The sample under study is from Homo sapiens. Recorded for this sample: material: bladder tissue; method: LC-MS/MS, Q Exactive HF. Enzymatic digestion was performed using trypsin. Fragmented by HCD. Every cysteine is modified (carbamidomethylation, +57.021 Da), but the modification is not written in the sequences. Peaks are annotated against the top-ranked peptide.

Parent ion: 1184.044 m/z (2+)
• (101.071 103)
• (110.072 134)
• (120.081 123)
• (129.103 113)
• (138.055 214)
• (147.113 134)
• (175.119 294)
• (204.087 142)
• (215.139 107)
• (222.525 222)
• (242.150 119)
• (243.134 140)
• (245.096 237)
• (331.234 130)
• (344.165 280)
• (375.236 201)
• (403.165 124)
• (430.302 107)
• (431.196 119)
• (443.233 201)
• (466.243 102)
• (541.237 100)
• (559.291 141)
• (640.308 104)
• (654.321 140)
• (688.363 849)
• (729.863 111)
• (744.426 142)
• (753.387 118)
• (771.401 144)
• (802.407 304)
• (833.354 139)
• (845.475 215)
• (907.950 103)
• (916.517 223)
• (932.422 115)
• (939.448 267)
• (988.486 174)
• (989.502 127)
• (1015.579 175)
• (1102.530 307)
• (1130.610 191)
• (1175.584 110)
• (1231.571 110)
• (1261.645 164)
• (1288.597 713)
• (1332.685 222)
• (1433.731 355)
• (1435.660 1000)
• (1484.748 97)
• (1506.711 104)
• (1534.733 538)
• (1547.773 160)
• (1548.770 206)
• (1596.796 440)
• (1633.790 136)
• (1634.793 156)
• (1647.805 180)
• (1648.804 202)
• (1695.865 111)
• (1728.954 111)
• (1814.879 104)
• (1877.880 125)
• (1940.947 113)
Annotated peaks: {"y1": 175.119, "y3": 375.236, "y6": 688.363, "y7": 802.407, "y8": 988.486, "y9": 1102.530, "y10": 1231.571, "y11": 1288.597, "y12": 1435.660, "y13": 1534.733, "y14": 1633.790, "y16": 1877.880, "y16 2+": 939.448, "b2": 243.134, "b3": 403.165, "b7": 833.354, "b8": 932.422, "a2": 215.139, "int PM[+15.9949]": 245.096, "int PM[+15.9949]V": 344.165, "int SPM[+15.9949]V": 431.196, "int PM[+15.9949]VV": 443.233, "imm(F)": 120.081, "y14 iso1": 1634.793}
Assignment: LECSPM[+15.9949]VVFGENWNPSETVR (prob. 99%)
Mods: oxidation on M6
Theoretical neutral mass: 2366.0671 Da
Protein: N-lysine methyltransferase SMYD2 (SMYD2, Q9NRG4)
Taxon: Homo sapiens